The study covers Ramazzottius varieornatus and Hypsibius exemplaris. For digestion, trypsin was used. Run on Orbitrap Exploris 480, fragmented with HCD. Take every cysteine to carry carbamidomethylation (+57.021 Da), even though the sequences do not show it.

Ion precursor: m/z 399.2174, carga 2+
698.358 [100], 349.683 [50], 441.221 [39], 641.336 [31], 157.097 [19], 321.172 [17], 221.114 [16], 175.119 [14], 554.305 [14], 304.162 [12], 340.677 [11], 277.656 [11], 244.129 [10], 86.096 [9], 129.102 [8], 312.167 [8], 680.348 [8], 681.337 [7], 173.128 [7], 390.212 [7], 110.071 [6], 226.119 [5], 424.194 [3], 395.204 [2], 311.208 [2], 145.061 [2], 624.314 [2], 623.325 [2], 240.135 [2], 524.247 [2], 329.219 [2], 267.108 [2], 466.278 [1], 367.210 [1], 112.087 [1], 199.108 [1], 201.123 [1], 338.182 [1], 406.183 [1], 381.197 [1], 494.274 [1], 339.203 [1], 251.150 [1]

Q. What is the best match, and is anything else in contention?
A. VGSLHER
Match confidence: secure

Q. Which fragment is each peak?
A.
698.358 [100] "y6", 349.683 [50] "y6++", 441.221 [39] "y3", 641.336 [31] "y5", 157.097 [19] "b2", 321.172 [17] "y5++", 221.114 [16] "n/a", 175.119 [14] "y1", 554.305 [14] "y4", 304.162 [12] "y2", 340.677 [11] "y6-H2O++", 277.656 [11] "y4++", 244.129 [10] "b3", 86.096 [9] "imm. L/I", 129.102 [8] "a2", 312.167 [8] "n/a", 680.348 [8] "y6-H2O", 681.337 [7] "y6-NH3", 173.128 [7] "int(SL-CO)", 390.212 [7] "precursor-H2O++", 110.071 [6] "imm. H", 226.119 [5] "b3-H2O", 424.194 [3] "y3-NH3", 395.204 [2] "int(GSLH)", 311.208 [2] "n/a", 145.061 [2] "int(GS)", 624.314 [2] "y5-NH3", 623.325 [2] "n/a", 240.135 [2] "n/a", 524.247 [2] "n/a", 329.219 [2] "n/a", 267.108 [2] "int(HE)", 466.278 [1] "a5", 367.210 [1] "n/a", 112.087 [1] "imm. R-NH3", 199.108 [1] "n/a", 201.123 [1] "int(SL)", 338.182 [1] "int(SLH)", 406.183 [1] "n/a", 381.197 [1] "n/a", 494.274 [1] "b5", 339.203 [1] "b4-H2O", 251.150 [1] "int(LH)"

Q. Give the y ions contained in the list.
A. y1, y2, y3, y4, y5 and y6.

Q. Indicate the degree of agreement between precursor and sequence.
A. Since the calculated m/z is 399.2169, the error works out to +1.4 ppm.

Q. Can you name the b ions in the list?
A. b2, b3 and b5.

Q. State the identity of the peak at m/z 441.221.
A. m/z 441.221 is identified as y3, representing the last 3 residues (HER), charge 1+.